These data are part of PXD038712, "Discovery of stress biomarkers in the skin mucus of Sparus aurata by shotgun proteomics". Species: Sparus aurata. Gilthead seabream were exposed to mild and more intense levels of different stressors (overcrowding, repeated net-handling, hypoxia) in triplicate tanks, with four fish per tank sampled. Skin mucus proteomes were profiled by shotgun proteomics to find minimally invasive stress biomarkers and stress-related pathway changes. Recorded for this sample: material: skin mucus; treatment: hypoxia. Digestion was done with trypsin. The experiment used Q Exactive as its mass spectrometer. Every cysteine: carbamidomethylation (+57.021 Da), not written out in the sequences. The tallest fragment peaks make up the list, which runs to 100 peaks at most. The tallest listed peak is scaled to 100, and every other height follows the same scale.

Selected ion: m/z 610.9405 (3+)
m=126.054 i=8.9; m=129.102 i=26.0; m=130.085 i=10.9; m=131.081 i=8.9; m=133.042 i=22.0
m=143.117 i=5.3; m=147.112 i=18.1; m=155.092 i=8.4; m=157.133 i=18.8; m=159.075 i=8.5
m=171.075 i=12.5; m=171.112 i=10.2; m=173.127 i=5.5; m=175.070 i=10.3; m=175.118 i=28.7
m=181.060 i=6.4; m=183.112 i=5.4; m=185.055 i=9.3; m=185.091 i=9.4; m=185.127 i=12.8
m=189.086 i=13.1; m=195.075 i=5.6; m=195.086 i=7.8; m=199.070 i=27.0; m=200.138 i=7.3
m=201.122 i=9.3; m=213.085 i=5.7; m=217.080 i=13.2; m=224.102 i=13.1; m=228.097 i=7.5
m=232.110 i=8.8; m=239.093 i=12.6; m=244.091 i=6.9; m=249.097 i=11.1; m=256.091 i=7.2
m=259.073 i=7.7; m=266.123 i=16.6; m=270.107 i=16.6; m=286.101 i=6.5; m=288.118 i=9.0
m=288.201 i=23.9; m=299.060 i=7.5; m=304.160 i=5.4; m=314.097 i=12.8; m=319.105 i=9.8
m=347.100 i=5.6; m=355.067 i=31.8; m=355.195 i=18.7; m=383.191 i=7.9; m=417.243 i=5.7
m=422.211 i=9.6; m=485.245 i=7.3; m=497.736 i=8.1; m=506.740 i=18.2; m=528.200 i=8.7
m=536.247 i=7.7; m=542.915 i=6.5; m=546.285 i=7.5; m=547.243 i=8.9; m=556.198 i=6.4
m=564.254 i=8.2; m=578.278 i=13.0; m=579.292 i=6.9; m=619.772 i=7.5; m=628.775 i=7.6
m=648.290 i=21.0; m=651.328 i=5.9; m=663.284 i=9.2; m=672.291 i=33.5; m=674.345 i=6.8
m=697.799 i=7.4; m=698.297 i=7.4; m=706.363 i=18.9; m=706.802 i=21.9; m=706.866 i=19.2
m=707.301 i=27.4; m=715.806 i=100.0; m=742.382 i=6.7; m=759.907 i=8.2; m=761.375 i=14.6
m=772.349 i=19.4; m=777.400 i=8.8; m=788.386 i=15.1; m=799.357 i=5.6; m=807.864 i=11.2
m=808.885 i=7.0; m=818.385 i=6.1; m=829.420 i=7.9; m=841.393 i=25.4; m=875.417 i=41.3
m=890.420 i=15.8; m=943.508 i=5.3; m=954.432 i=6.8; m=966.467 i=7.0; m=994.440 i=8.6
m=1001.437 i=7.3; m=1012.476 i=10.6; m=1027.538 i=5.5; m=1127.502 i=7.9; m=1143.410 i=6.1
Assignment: ESAISSEDHSNQEELR
Match probability: 0.99
Runners-up: nothing close
Modified residues: none
Molecular formula: C72H115N23O33
Calculated monoisotopic mass: 1829.8028 Da
Intensity explained: 47%
Bond coverage: 14 of 15
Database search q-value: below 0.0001
Source protein: GRIP and coiled-coil domain containing 2 (GCC2, A0A671X7U7)
Species: Sparus aurata
Observed mass: 1829.800 Da
Order not fixed by the main ion series: E1-S2
Ions assigned: 131.081 int(SA-CO) | 157.133 int(AI-CO) | 159.075 int(SA) | 173.127 int(IS-CO) | 175.070 int(SS) | 175.118 y1 | 183.112 int(IS-H2O) | 185.127 int(AI) | 189.086 a2 | 199.070 b2-H2O | 201.122 int(IS) | 217.080 b2 | 270.107 b3-H2O | 288.118 b3 | 288.201 y2 | 383.191 b4-H2O | 417.243 y3 | 497.736 y8-H2O++ | 506.740 y8++ | 546.285 y4 | 564.254 y9++ | 619.772 y10-H2O++ | 628.775 y10++ | 663.284 y11-H2O++ | 672.291 y11++ | 674.345 y5 | 706.802 y12-H2O++ | 707.301 y12-H2O++ isotope | 715.806 y12++ | 772.349 y13++ | 788.386 y6 | 799.357 y14-NH3++ | 807.864 y14++ | 875.417 y7 | 1012.476 y8 | 1127.502 y9